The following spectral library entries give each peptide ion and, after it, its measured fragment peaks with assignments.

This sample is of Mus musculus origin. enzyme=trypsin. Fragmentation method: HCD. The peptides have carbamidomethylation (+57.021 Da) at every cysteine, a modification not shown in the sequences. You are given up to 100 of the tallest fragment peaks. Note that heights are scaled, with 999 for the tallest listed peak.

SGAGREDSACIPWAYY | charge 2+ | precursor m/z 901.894
	110.1548  18
	115.0865  24
	116.0704  23
	119.6093  48
	119.7208  23
	120.0807  21
	122.7199  48
	122.8313  25
	125.0708  80
	129.1021  19
	130.0650  157
	133.0429  69 [immonium C(cam)]
	136.0756  496 [immonium Y]
	138.0548  31
	147.1126  15
	155.0813  20
	157.0605  16
	159.0914  52 [immonium W]
	165.0546  15
	167.0811  19
	170.0600  15
	175.1190  15
	182.0811  52 [y1]
	204.0864  17
	207.1126  180
	226.1185  59
	235.1076  119
	238.1184  70
	241.0971  15
	256.1442  366
	258.1237  37
	284.1291  14
	284.1391  639
	285.1198  22
	301.1654  22
	327.1812  18
	328.1174  18
	345.1442  237 [y2]
	355.1762  732 [int(PWA)]
	416.1815  27 [y3]
	421.1863  26 [int(WAY)]
	424.6960  22
	450.6937  59
	482.2011  43
	487.1917  18 [b10-H2O 2+]
	490.2446  134
	496.1982  61 [b10 2+]
	499.2191  20
	507.2360  30
	510.2672  50
	518.2395  155 [int(PWAY)]
	530.7275  21
	538.7421  30
	543.3243  24
	543.7333  17 [b11-H2O 2+]
	544.7244  60
	552.7406  36 [b11 2+]
	555.7617  30
	587.2692  28
	592.2608  14 [b12-H2O 2+]
	601.2665  75 [b12 2+]
	602.2623  28 [y4]
	623.7660  20
	627.7778  26
	637.7636  16
	659.2841  26
	659.7859  33
	673.2882  130 [b7]
	694.3053  59 [b13 2+]
	699.3132  268 [y5]
	715.8268  16
	729.8246  113 [b14 2+]
	760.3222  30 [b8]
	803.3616  24 [a9]
	812.4058  15
	831.3585  109 [b9]
	848.3862  16
	963.3943  69 [a10]
	973.3810  15 [b10-H2O]
	974.3646  20 [b10-NH3]
	985.4700  35
	991.3889  399 [b10]
	1013.4643  77
	1058.4686  16
	1059.4586  16
	1076.4780  999 [a11]
	1086.4631  23 [b11-H2O]
	1088.4402  17
	1104.4729  999 [b11]
	1130.4912  18 [y9]
	1201.5308  16 [b12]
	1219.5566  19
	1245.5262  16 [y10]
	1301.5900  16
	1302.5950  19
	1329.5826  52
	1359.6110  106 [a13]
	1387.6055  103 [b13]
	1430.6471  116 [a14]
	1458.6418  183 [b14]
Probability correct: 99%

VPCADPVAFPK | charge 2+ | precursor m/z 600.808
	101.0708  52
	101.1073  17 [immonium K]
	102.0548  49
	110.0712  80
	112.0756  15
	112.0868  15
	115.0865  41
	117.0657  53
	120.0807  204 [immonium F]
	126.0549  44
	129.0658  27
	129.1022  246 [y1-H2O]
	130.0650  14
	130.0862  72 [y1-NH3]
	133.0429  51 [immonium C(cam)]
	136.0756  53
	143.1178  14
	145.0606  17
	147.1127  156 [y1]
	155.0814  14
	158.0924  18
	159.0915  19
	162.0873  48
	169.1334  112 [a2]
	171.1127  42
	173.1284  39
	174.0549  14
	175.1189  83
	181.0971  20
	183.1126  29
	185.0920  49
	186.1235  18
	195.1127  34
	196.0715  16
	197.1283  78 [b2]
	199.1075  55
	201.1232  87
	204.0799  18
	213.0869  35
	215.1389  26
	226.1186  24
	226.1549  72 [y2-H2O]
	229.1182  65
	230.0958  73
	232.0746  21
	235.1076  23
	235.1188  17
	238.1187  20
	243.1339  16
	244.1654  357 [y2]
	258.0906  123
	258.1445  15
	262.1396  15
	268.1655  41 [int(PVA)]
	280.1655  28
	296.1607  25
	298.1762  22
	329.1277  48 [int(PCA)]
	341.1454  29
	347.1021  35 [int(CAD)]
	357.1592  31 [b3]
	363.1990  32
	374.2398  19
	383.1923  25 [int(ADPV)]
	387.2390  28
	391.2338  77 [y3]
	415.2340  42 [int(PVAF)]
	428.7472  17
	437.7531  287
	444.1547  193 [int(PCAD)]
	454.2295  32
	462.2719  36 [y4]
	476.2834  35
	477.2735  44
	486.2796  999
	502.7482  27 [y9 2+]
	510.2666  31
	530.2632  19
	543.2235  50 [b5]
	551.2733  453 [y10 2+]
	577.3303  169
	614.2609  28
	640.2751  33 [b6]
	658.3918  204 [y6]
	676.3987  124
	711.3127  80
	739.3453  16 [b7]
	759.4379  19
	761.3282  64
	773.4196  80 [y7]
	777.4462  184
	787.4317  19
	810.3809  20 [b8]
	844.4563  153 [y8]
	856.4881  22
	858.3809  86
	874.4991  482
	971.5516  167
	1004.4865  220 [y9]
	1101.5386  36 [y10]
Probability correct: 99%

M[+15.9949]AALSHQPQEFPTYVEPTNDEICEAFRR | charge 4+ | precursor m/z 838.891
	101.0708  50 [immonium Q]
	102.0549  51 [immonium E]
	110.0712  59 [immonium H]
	112.0868  31 [immonium R-NH3]
	115.0865  27
	116.5548  48
	116.6106  67
	116.6662  37
	120.0807  375 [immonium F]
	126.0548  31
	127.0866  50
	129.1022  67
	133.0430  32 [immonium C(cam)]
	136.0756  129 [immonium Y]
	138.0549  93
	147.1127  45
	155.0817  37 [b2-CH4SO]
	168.0654  49
	171.1127  104 [int(PT-CO)]
	175.1188  141 [y1]
	181.0970  98 [int(PT-H2O)]
	191.0848  198 [a2]
	199.1077  109 [int(PT)]
	201.1234  32 [int(LS)]
	204.0868  47
	219.0797  288 [b2]
	225.0981  47 [int(SH)]
	226.1185  129 [b3-CH4SO]
	235.1436  30
	262.1221  35 [a3]
	266.1243  49 [int(HQ)]
	290.1169  162 [b3]
	344.1605  79 [int(PTY-H2O)]
	346.1777  30 [int(FPT)]
	353.1568  72 [int(SHQ)]
	355.1612  101 [int(PQE)]
	362.1711  79 [int(PTY)]
	378.1787  43 [b7 2+]
	401.2142  27
	403.2007  37 [b4]
	433.2444  34
	435.2180  96
	458.7358  31
	461.2394  28 [int(PTYV)]
	466.2402  42 [int(LSHQ)]
	476.7371  46
	490.7345  130 [b9 2+]
	502.2298  35 [int(PQEF)]
	503.2369  39 [y12 3+]
	523.2568  66
	537.2770  65
	540.7663  104 [y8 2+]
	546.7429  53 [b10-NH3 2+]
	549.3254  41 [y4]
	555.2557  208 [b10 2+]
	590.2806  66 [int(PTYVE)]
	620.2778  42 [b11-NH3 2+]
	627.2909  44 [b6]
	628.7880  34 [b11 2+]
	644.3177  33
	691.3518  104 [b7-CH4SO]
	699.6613  65 [y17 3+]
	699.9960  111 [y17 3+ 13C]
	707.3107  53
	745.8428  72 [y12-NH3 2+]
	749.0182  28
	754.3517  708 [y12 2+]
	762.3898  27
	809.8663  99 [y13-H2O 2+]
	818.8730  299 [y13 2+]
	868.4073  329 [y14 2+]
	891.4324  58
	949.9387  347 [y15 2+]
	980.4601  52 [b9]
	991.4561  29 [y16-H2O 2+]
	991.9520  43 [y16-NH3 2+]
	1000.4626  323 [y16 2+]
	1005.4525  67
	1026.9742  31
	1039.9841  145 [y17-H2O 2+]
	1040.4833  234 [y17-NH3 2+]
	1045.5039  48 [b10-CH4SO]
	1048.9886  999 [y17 2+]
	1063.5031  35 [y8-NH3]
	1080.5247  95 [y8]
	1109.5046  165 [b10]
	1114.0150  29 [y18-NH3 2+]
	1122.5221  121 [y18 2+]
	1178.0350  28 [y19-H2O 2+]
	1178.5383  49 [y19-H2O 2+ 13C]
	1187.0464  69 [y19 2+]
	1192.5762  50 [b11-CH4SO]
	1228.5699  32 [a11]
	1243.5673  28
	1256.5740  152 [b11]
	1290.6021  32 [y21-H2O 2+]
	1299.6006  134 [y21 2+]
	1300.1019  234 [y21 2+ 13C]
	1490.6720  53 [y12-NH3]
	1507.6923  37 [y12]
Probability correct: 99%